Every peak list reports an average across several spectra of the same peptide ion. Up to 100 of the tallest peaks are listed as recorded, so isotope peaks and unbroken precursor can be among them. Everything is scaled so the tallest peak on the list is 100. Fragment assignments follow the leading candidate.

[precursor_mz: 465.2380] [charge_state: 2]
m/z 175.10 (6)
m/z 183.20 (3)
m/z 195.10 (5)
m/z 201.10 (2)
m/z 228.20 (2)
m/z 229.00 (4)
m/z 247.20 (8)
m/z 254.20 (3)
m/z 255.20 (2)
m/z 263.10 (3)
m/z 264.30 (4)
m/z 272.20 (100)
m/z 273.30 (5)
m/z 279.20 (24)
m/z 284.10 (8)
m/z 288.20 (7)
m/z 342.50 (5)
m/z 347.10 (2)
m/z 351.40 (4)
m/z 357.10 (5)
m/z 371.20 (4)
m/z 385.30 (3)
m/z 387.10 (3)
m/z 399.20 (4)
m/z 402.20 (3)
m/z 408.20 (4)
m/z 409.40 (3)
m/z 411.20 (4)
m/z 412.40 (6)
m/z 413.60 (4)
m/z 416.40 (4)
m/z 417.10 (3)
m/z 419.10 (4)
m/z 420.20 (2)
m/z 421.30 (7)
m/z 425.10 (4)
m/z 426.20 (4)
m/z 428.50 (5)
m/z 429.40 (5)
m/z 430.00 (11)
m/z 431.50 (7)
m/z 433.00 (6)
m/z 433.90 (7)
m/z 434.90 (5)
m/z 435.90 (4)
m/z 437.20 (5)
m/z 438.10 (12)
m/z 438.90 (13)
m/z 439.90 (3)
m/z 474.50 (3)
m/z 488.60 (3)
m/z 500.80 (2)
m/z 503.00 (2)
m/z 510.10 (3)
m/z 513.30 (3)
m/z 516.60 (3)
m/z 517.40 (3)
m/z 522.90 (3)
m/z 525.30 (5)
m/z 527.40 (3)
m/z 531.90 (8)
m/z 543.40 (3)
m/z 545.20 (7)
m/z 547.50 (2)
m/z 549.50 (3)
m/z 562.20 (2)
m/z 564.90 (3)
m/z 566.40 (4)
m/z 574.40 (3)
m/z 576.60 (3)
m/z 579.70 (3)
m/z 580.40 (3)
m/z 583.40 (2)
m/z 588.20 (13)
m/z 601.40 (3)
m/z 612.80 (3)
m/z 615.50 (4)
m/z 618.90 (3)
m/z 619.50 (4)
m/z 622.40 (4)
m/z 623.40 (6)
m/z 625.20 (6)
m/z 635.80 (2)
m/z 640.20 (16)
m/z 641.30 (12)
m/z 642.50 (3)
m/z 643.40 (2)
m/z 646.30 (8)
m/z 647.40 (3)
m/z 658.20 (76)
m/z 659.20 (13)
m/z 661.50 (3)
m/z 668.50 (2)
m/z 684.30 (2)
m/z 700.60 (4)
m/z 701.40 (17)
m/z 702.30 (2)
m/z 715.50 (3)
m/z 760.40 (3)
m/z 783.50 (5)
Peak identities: 175.10 (y1 +R), 272.20 (y2 +P), 387.10 (y3 +D), 588.20 (y5 +NS), 701.40 (y6 +L), 658.20 (b6), 438.10 (b4-H2O), 525.30 (b5-H2O), 640.20 (b6-H2O), 201.10 (a2), 659.20 (b6 isotope), 702.30 (y6 isotope)
Sequence: LDLNSDPR
Confidence: very high
Mods: none
Molecular formula: C38H64N12O15
Matched intensity: 40%
Bonds covered: 5 of 7
Protein: Uncharacterized AAA domain-containing protein C16E9.10c (SPBC16E9.10c, O14325)
Protein's organism: Schizosaccharomyces pombe

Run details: The biological material was derived from Schizosaccharomyces pombe. Fragmentation type: CID. The fragment scans are low resolution (about ±0.5 m/z).